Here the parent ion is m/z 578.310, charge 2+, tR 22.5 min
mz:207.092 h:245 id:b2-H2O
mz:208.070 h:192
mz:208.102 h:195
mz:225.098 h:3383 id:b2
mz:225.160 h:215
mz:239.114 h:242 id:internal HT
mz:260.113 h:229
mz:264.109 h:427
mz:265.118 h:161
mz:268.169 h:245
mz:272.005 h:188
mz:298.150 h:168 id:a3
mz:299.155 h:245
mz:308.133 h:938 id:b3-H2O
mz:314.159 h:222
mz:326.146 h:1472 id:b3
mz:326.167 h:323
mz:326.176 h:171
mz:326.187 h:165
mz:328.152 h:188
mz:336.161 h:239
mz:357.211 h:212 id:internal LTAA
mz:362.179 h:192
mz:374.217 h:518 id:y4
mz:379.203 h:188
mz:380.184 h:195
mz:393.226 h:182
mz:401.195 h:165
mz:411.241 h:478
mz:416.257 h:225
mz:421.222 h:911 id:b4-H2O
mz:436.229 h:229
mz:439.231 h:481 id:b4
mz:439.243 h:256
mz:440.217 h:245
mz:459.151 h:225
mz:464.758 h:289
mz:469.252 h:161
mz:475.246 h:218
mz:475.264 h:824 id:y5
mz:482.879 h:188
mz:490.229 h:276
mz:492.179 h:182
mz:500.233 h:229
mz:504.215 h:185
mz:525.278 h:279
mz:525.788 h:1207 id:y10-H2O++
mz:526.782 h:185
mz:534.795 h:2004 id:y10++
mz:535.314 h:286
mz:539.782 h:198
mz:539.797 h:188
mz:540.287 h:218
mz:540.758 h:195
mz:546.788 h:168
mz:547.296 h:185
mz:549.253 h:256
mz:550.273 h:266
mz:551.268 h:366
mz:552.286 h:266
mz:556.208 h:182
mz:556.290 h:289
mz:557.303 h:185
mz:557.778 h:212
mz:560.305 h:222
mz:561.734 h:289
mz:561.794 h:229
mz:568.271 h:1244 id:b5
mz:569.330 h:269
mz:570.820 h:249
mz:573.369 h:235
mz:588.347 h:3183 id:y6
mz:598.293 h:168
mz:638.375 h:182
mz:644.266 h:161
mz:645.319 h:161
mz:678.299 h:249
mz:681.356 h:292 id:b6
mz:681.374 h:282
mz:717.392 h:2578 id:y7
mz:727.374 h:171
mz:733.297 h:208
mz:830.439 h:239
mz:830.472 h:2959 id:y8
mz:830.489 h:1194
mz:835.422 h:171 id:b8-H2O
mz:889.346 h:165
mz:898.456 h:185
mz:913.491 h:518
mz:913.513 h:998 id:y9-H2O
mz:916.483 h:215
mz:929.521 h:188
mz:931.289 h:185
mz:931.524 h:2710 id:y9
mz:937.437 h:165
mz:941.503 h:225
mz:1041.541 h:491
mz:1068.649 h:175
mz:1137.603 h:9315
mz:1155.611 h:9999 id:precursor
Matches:
- SHTLELTAAGR: very high, 99%
Chemical formula: C48H82N16O17; Theoretical neutral mass: 1154.6044 Da; Bonds covered: 7 of 10; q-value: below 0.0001; Measured neutral mass: 1154.605 Da; Order taken from the database: A8-R11

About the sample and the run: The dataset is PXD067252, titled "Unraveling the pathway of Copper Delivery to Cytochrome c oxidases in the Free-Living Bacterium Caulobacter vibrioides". Derived from Caulobacter vibrioides NA1000. Conditions of this sample: strain: NA1000; material: whole cells. The protease used was trypsin. The measurements were made on timsTOF Pro.